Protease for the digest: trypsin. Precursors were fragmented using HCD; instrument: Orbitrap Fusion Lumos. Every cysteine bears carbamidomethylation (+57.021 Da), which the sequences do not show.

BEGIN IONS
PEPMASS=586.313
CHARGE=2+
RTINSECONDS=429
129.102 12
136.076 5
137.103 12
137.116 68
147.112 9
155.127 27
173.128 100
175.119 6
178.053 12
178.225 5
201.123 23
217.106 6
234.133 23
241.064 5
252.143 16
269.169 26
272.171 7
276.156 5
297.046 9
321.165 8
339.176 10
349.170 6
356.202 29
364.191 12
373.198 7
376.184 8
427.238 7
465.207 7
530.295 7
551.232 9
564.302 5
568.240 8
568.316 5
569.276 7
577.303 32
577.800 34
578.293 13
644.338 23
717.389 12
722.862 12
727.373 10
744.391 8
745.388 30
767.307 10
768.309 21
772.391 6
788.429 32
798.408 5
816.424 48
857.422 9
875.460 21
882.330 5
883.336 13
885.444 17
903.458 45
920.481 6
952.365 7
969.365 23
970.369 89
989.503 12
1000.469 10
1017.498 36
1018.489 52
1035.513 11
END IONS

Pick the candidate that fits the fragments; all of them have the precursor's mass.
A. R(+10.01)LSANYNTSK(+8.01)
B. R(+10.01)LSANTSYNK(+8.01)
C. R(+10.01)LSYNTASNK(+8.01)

C fits best.

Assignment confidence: firm
Identified fragments:
137.12,y1-H2O
816.42,b7
903.46,b8
1017.50,b9
577.80,p-NH3++
577.30,p-H2O++
788.43,a7
745.39,b6
356.20,y3
155.13,y1
269.17,y2
644.34,b5
875.46,a8
885.44,b8-H2O
252.14,y2-NH3
717.39,a6
364.19,b6-H2O++
989.50,a9
1000.47,b9-NH3
339.18,y3-NH3
727.37,b6-H2O
530.30,b4
373.20,b6++
427.24,y4
798.41,b7-H2O
136.08,Imm-Y